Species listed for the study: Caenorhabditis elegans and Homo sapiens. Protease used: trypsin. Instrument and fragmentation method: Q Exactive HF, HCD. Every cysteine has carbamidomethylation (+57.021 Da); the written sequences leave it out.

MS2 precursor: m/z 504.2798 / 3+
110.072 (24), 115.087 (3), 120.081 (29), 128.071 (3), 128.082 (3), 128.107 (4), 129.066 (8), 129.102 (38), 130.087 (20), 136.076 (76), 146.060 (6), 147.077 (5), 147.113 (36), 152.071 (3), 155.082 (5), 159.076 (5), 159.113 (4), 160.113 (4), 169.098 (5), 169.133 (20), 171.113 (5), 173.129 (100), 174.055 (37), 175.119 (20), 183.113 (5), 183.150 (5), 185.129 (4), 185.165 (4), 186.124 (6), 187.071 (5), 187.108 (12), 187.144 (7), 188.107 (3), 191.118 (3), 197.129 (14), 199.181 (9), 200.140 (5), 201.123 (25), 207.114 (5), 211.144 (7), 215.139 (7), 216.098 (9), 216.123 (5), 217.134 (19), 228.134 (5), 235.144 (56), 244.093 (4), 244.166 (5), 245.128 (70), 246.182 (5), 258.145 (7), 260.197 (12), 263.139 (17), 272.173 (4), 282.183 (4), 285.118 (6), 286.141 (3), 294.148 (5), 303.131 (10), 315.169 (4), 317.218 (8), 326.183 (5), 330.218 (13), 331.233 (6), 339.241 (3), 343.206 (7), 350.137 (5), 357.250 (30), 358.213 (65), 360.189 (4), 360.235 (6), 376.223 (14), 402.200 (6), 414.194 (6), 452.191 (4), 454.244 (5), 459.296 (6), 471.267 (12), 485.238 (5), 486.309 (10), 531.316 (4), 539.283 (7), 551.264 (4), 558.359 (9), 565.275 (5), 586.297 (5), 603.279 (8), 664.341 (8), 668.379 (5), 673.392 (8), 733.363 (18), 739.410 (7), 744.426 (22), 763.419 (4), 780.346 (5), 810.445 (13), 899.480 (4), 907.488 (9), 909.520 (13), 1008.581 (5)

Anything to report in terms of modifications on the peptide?
No, nothing to report.

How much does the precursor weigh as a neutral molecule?
It is 1509.818 Da, since (m/z − 1.00728) × 3 gives that value.

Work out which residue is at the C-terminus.
The residue is lysine (K).

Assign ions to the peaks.
110.07 Imm-H
129.10 y1-H2O
130.09 y1-NH3
147.11 y1
173.13 a2
183.11 b2-H2O
201.12 b2
246.18 y2
285.12 SSQ-H2O internal
286.14 GDI internal
303.13 SSQ internal
315.17 SQV internal
326.18 y6-NH3 2+
402.20 SSQV internal
485.24 b5-H2O
531.32 y5
668.38 y6
739.41 y7
810.45 y8
909.52 y9
1008.58 y10

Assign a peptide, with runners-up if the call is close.
  SLSSQVVAAHGDIVK [very high]

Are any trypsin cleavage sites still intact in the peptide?
Zero.

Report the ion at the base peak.
Identity of m/z 173.129: a2 - the first 2 residues (SL), charge 1+, minus CO.

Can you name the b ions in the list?
b2.